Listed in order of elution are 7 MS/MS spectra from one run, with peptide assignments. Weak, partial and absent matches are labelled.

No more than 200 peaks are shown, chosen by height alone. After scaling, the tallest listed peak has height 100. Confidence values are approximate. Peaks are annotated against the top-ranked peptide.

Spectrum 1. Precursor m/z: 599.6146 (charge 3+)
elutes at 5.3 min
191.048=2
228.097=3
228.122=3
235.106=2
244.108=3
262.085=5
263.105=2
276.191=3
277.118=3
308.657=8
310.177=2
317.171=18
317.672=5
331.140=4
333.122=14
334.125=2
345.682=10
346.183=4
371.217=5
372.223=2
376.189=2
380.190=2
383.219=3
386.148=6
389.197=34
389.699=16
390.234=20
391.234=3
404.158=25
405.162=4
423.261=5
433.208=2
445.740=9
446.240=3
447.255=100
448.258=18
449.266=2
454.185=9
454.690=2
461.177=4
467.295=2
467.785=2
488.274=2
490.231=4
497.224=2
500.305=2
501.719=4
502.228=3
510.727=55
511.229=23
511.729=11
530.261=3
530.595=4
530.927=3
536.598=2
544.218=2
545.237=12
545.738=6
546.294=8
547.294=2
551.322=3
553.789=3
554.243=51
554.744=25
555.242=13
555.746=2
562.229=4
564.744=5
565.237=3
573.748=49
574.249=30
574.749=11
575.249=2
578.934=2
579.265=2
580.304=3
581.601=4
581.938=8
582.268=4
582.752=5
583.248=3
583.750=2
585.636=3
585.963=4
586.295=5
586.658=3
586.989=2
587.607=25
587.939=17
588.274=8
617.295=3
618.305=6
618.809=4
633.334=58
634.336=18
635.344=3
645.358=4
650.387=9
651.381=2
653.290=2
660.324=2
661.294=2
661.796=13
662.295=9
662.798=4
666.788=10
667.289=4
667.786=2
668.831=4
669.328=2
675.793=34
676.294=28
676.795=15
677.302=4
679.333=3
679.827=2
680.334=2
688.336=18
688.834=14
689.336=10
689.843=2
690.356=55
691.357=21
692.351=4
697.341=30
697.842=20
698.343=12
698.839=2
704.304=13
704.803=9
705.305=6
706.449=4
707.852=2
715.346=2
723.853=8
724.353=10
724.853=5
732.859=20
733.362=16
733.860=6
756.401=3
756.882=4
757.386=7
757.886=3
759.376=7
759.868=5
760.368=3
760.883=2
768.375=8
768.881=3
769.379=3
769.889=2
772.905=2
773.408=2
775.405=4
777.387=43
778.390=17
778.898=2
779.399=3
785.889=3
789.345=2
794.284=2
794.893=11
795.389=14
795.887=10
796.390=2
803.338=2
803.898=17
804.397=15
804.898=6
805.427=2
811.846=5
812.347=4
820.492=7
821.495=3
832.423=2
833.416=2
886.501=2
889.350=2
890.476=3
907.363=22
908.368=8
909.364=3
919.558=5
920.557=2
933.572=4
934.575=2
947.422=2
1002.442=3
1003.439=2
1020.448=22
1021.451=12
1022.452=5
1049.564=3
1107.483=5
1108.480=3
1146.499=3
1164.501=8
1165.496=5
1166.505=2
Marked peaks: no assignments
Candidates, best first: no reliable match

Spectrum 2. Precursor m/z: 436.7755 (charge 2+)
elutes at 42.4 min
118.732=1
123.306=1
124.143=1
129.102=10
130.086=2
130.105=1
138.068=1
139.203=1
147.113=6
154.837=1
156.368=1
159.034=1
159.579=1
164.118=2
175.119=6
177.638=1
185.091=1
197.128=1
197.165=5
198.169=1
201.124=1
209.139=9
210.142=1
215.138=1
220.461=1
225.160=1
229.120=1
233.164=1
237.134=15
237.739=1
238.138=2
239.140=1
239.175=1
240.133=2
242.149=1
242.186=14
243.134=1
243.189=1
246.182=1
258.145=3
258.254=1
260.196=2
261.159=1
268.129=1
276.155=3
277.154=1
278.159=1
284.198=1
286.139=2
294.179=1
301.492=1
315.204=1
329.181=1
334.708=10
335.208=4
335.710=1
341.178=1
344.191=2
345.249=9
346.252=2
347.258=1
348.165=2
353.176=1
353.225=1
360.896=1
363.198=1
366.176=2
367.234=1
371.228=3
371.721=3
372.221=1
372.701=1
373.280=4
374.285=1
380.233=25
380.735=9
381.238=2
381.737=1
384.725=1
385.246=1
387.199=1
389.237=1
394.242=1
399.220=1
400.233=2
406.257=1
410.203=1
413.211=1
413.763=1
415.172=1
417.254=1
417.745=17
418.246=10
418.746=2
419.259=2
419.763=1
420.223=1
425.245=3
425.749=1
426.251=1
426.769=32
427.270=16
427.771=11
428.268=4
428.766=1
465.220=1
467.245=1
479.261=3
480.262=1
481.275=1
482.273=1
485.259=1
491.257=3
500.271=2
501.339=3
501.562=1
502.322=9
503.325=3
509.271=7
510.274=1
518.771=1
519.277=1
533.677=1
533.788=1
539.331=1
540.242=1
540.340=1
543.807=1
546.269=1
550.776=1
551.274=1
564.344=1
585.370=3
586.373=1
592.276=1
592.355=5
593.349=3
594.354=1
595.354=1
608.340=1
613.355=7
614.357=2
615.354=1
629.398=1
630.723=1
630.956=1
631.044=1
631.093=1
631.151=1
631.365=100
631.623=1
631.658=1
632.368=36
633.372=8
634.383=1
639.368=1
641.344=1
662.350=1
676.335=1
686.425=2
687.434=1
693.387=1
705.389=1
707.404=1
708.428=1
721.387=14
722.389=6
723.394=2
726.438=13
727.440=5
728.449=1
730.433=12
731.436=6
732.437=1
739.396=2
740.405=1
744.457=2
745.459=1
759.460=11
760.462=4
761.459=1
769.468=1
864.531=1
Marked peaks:
147.113: y1
260.196: y2
373.280: y3
502.322: y4
631.365: y5
759.460: y6
380.233: y6^2
242.186: b2
371.228: b3
500.271: b4
613.355: b5
726.438: b6
129.102: y1-H2O
130.086: y1-NH3
371.721: y6-NH3^2
225.160: b2-NH3
708.428: b6-H2O
215.138: internal-EL-CO
240.133: internal-KE-H2O
243.134: internal-EL
258.145: internal-KE
485.259: internal-EELL
130.105: y1-H2O+i
243.189: b2+i
372.221: y6-NH3^2+i
374.285: y3+i
380.735: y6^2+i
381.238: y6^2+2i
381.737: y6^2+3i
503.325: y4+i
614.357: b5+i
615.354: b5+2i
632.368: y5+i
633.372: y5+2i
727.440: b6+i
728.449: b6+2i
760.462: y6+i
761.459: y6+2i
Candidates, best first:
* IKEELLK - high, 90%

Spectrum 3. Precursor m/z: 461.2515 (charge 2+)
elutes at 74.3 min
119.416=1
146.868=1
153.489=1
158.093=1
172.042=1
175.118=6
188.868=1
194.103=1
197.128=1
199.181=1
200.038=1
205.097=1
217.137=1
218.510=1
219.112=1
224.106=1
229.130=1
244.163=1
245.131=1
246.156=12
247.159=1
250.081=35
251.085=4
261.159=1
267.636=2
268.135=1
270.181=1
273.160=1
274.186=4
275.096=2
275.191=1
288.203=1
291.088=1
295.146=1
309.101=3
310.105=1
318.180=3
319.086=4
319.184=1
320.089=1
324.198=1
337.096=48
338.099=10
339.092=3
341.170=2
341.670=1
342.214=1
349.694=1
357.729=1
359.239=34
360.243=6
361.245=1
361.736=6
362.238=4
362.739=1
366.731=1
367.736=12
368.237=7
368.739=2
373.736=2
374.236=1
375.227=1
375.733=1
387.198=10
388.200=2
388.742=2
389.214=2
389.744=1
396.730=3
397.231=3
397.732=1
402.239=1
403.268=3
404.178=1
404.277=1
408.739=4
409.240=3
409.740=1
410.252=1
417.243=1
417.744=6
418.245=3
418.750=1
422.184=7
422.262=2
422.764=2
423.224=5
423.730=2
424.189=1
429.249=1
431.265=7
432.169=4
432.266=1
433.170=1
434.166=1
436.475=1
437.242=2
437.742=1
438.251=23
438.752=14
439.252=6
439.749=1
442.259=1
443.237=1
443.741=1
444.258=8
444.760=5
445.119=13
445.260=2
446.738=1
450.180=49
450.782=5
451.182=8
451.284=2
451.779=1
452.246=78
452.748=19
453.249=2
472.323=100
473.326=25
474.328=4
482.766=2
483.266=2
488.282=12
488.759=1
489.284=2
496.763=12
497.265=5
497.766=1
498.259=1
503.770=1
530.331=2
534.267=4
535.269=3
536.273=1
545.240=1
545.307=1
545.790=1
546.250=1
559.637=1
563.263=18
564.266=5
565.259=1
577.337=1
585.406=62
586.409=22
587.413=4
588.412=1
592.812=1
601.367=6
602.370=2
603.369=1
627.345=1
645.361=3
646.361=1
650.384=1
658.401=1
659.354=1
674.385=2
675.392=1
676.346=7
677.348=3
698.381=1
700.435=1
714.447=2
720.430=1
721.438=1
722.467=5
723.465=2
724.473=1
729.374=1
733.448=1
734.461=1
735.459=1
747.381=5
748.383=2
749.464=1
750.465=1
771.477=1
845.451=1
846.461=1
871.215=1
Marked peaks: no assignments
Candidates, best first: unknown

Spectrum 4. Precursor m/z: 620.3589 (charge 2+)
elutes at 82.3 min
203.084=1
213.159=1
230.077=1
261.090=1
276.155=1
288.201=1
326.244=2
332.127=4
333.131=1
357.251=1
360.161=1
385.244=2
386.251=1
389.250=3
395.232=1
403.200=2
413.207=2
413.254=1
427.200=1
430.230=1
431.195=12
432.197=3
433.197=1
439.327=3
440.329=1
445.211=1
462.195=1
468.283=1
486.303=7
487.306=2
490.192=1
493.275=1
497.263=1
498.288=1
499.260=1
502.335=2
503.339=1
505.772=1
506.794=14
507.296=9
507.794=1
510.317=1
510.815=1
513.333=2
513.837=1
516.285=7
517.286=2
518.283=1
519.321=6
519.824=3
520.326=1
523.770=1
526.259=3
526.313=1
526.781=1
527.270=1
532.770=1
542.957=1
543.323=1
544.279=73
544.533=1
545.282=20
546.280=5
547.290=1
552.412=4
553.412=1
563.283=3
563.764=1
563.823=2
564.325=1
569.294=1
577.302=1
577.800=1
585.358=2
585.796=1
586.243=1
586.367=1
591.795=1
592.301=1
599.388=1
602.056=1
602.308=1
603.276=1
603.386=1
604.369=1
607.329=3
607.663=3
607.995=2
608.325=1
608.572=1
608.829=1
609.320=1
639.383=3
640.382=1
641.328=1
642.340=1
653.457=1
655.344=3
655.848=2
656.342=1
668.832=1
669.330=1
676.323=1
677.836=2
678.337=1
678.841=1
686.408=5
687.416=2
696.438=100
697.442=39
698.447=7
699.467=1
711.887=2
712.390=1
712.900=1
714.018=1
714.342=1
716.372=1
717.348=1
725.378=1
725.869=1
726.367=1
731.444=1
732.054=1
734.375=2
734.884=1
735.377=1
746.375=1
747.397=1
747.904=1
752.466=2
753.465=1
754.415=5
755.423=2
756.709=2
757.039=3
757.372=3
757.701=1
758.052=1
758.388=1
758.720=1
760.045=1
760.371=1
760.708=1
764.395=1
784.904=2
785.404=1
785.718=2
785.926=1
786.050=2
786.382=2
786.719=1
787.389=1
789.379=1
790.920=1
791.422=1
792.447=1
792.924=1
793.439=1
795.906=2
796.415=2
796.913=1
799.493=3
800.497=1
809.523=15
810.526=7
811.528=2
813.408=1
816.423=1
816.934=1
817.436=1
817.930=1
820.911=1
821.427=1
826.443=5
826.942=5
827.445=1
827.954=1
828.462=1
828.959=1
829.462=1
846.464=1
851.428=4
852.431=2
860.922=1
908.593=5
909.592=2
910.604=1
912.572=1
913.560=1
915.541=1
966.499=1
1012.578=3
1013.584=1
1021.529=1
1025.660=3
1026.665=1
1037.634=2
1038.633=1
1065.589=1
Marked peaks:
288.201: y2
389.250: y3
486.303: y4
599.388: y5
696.438: y6
809.523: y7
908.593: y8
1037.634: y9
519.321: y9^2
203.084: b2
332.127: b3
431.195: b4
544.279: b5
641.328: b6
754.415: b7
510.317: y9-H2O^2
403.200: a4
516.285: a5
213.159: internal-VL
261.090: internal-ME
360.161: internal-MEV
333.131: b3+i
432.197: b4+i
433.197: b4+2i
487.306: y4+i
510.815: y9-H2O^2+i
517.286: a5+i
519.824: y9^2+i
520.326: y9^2+2i
545.282: b5+i
697.442: y6+i
698.447: y6+2i
755.423: b7+i
810.526: y7+i
811.528: y7+2i
909.592: y8+i
1038.633: y9+i
Candidates, best first:
* AMEVLPLPTLR - very high, 99%

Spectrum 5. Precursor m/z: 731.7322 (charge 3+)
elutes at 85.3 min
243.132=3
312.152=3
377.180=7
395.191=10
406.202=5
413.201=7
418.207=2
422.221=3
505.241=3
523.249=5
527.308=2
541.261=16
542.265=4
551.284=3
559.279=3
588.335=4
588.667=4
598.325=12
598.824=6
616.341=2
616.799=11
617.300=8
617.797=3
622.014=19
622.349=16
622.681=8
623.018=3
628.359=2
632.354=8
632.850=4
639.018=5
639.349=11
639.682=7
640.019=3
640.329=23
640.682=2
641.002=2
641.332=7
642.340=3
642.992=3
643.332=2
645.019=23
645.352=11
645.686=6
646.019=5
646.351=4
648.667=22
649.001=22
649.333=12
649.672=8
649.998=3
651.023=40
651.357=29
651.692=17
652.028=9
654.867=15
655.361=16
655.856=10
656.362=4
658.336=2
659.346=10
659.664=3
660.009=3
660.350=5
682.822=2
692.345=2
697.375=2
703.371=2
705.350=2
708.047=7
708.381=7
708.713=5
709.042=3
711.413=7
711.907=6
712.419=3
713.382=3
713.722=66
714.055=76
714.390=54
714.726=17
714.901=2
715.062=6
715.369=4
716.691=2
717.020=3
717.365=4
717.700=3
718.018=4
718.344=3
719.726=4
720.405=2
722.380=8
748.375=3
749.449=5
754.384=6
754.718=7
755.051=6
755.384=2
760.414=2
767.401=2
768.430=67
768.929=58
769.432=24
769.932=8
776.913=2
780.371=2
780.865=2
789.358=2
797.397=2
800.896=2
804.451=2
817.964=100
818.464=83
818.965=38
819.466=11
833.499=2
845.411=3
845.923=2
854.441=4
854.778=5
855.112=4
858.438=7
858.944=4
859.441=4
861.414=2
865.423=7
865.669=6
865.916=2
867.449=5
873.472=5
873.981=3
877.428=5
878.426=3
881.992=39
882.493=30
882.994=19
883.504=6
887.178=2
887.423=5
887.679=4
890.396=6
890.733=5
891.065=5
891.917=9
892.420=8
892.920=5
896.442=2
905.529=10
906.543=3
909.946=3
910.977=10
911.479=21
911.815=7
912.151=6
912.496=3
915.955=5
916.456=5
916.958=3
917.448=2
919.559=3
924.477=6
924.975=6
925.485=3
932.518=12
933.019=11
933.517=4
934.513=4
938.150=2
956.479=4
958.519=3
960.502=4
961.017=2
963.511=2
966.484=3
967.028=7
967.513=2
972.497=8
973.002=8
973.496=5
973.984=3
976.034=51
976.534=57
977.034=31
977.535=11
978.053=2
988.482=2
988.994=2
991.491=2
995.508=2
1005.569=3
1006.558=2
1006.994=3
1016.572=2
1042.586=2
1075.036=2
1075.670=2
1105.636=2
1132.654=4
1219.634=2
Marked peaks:
598.325: y12^2
654.867: y13^2
711.413: y14^2
768.430: y15^2
817.964: y16^2
881.992: y17^2
932.518: y18^2
622.014: y18^3
976.034: y19^2
651.023: y19^3
243.132: b2
658.336: b6
722.380: y7-NH3
967.028: y19-H2O^2
967.513: y19-NH3^2
312.152: b3-H2O
413.201: b4-H2O
541.261: b5-H2O
640.329: b6-H2O
867.449: b8-H2O
542.265: b5-H2O+i
598.824: y12^2+i
622.349: y18^3+i
622.681: y18^3+2i
623.018: y18^3+3i
641.332: b6-H2O+i
642.340: b6-H2O+2i
651.357: y19^3+i
651.692: y19^3+2i
652.028: y19^3+3i
768.929: y15^2+i
769.432: y15^2+2i
769.932: y15^2+3i
818.464: y16^2+i
818.965: y16^2+2i
819.466: y16^2+3i
882.493: y17^2+i
882.994: y17^2+2i
883.504: y17^2+3i
933.019: y18^2+i
933.517: y18^2+2i
976.534: y19^2+i
977.034: y19^2+2i
977.535: y19^2+3i
Candidates, best first:
* EISTQVNLLSINAAIEAAHAK - high, 90%

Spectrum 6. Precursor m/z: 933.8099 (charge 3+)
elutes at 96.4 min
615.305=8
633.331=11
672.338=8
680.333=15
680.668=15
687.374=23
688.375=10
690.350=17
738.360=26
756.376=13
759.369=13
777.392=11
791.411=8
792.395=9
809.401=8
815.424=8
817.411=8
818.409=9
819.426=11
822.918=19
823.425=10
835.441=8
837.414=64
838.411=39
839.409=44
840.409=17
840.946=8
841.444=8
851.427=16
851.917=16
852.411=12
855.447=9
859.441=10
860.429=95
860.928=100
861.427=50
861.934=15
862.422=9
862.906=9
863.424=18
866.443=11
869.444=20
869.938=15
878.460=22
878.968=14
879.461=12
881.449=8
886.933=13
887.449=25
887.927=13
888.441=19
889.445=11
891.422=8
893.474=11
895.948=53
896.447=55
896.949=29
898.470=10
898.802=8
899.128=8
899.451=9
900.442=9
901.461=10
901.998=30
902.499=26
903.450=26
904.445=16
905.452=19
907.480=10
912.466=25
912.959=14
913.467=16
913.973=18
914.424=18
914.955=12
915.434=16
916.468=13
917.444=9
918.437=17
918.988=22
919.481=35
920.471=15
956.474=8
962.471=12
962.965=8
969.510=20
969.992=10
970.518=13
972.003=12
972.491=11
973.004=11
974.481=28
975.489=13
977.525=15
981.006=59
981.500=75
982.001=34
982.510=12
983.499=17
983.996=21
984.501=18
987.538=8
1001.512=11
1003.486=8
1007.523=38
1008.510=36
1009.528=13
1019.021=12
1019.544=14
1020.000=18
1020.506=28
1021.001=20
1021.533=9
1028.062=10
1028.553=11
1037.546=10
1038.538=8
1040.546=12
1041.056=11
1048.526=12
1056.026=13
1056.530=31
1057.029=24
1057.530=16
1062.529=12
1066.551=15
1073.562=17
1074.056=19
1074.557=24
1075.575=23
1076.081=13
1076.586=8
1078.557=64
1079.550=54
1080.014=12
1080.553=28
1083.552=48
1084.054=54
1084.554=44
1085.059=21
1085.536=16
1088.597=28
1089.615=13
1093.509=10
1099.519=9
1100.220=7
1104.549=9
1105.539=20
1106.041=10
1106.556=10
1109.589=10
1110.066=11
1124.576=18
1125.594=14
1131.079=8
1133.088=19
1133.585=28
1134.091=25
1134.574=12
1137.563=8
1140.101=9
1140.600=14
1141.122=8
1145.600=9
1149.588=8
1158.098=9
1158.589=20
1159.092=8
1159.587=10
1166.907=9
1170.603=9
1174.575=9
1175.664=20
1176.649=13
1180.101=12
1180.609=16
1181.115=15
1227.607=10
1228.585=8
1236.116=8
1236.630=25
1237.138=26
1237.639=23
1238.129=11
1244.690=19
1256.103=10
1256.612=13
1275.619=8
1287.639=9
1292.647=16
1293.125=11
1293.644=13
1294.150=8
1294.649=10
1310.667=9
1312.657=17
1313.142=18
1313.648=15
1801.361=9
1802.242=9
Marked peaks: no assignments
Candidates, best first: none found

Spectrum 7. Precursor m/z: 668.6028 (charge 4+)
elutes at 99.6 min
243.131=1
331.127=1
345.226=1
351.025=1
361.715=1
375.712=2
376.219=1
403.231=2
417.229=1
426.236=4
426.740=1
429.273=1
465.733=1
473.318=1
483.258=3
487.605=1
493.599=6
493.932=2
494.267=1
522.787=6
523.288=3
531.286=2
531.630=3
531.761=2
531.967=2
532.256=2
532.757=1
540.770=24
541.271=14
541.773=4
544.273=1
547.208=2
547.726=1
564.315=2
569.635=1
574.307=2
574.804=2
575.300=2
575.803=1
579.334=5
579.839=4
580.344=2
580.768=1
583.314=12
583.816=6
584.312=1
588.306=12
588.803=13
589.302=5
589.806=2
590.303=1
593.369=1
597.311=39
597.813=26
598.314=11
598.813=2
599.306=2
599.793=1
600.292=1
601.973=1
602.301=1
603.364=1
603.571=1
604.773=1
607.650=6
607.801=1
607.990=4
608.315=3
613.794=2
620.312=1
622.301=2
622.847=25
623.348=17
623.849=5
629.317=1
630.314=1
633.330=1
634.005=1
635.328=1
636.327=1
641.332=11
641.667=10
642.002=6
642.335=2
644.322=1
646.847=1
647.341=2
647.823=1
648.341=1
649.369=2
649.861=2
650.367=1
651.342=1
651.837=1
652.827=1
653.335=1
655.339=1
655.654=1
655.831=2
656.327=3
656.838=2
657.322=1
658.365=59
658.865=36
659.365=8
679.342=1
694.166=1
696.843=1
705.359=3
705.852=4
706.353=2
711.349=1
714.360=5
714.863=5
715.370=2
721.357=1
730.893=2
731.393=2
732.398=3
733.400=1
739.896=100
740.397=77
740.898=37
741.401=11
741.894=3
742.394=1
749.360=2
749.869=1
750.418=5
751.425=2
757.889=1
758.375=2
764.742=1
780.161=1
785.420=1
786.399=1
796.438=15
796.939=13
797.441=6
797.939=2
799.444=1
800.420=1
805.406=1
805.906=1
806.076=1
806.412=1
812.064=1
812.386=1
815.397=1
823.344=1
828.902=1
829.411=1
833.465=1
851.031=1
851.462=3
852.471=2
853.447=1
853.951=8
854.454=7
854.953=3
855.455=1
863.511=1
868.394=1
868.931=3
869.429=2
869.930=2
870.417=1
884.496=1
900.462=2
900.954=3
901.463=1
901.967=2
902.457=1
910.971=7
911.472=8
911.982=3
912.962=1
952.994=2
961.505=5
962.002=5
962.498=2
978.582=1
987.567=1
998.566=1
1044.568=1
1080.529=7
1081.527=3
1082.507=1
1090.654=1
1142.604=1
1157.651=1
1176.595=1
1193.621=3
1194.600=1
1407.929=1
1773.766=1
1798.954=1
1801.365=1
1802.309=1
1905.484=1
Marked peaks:
403.231: y3
1044.568: y9
522.787: y9^2
1157.651: y10
579.334: y10^2
622.847: y11^2
658.365: y12^2
739.896: y13^2
493.599: y13^3
796.438: y14^2
853.951: y15^2
569.635: y15^3
910.971: y16^2
607.650: y16^3
961.505: y17^2
641.332: y17^3
853.447: y23^3
564.315: b5
651.342: b6
750.418: b7
375.712: b7^2
851.462: b8
426.236: b8^2
483.258: b9^2
1080.529: b10
540.770: b10^2
1193.621: b11
597.311: b11^2
714.360: b13^2
757.889: b14^2
629.317: y5-NH3
649.369: y12-H2O^2
649.861: y12-NH3^2
730.893: y13-H2O^2
731.393: y13-NH3^2
952.994: y17-NH3^2
633.330: b6-H2O
732.398: b7-H2O
417.229: b8-H2O^2
531.761: b10-H2O^2
532.256: b10-NH3^2
1176.595: b11-NH3
588.306: b11-H2O^2
588.803: b11-NH3^2
705.359: b13-H2O^2
705.852: b13-NH3^2
749.360: b14-NH3^2
805.406: b15-H2O^2
623.348: a6
331.127: internal-TND
426.740: b8^2+i
493.932: y13^3+i
494.267: y13^3+2i
523.288: y9^2+i
532.757: b10-NH3^2+i
541.271: b10^2+i
541.773: b10^2+2i
579.839: y10^2+i
580.344: y10^2+2i
589.302: b11-NH3^2+i
589.806: b11-NH3^2+2i
590.303: b11-NH3^2+3i
597.813: b11^2+i
598.314: b11^2+2i
598.813: b11^2+3i
641.667: y17^3+i
642.002: y17^3+2i
642.335: y17^3+3i
650.367: y12-NH3^2+i
658.865: y12^2+i
659.365: y12^2+2i
706.353: b13-NH3^2+i
714.863: b13^2+i
715.370: b13^2+2i
733.400: b7-H2O+i
740.397: y13^2+i
740.898: y13^2+2i
741.401: y13^2+3i
751.425: b7+i
796.939: y14^2+i
797.441: y14^2+2i
797.939: y14^2+3i
805.906: b15-H2O^2+i
806.412: b15-H2O^2+2i
852.471: b8+i
854.454: y15^2+i
854.953: y15^2+2i
855.455: y15^2+3i
911.472: y16^2+i
911.982: y16^2+2i
962.002: y17^2+i
962.498: y17^2+2i
1081.527: b10+i
Candidates, best first:
* LIHAESVTNDLYASLDLAVDKLDR - very high, 99%

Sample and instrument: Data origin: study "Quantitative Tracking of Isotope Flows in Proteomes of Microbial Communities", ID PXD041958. Chemoautotrophic acid mine drainage biofilms grown in laboratory bioreactors with (15NH4)2SO4 as nitrogen source; whole-cell protein extract digested and analysed by LC-MS/MS on an LTQ Orbitrap Velos with Orbitrap MS2. Recorded for this sample: organism: acid mine drainage microbial community; material: biofilm; time: time point 0; setting: laboratory bioreactor, 40 °C, aerobic. Digestion: trypsin. Acquisition: CID on LTQ Orbitrap Velos.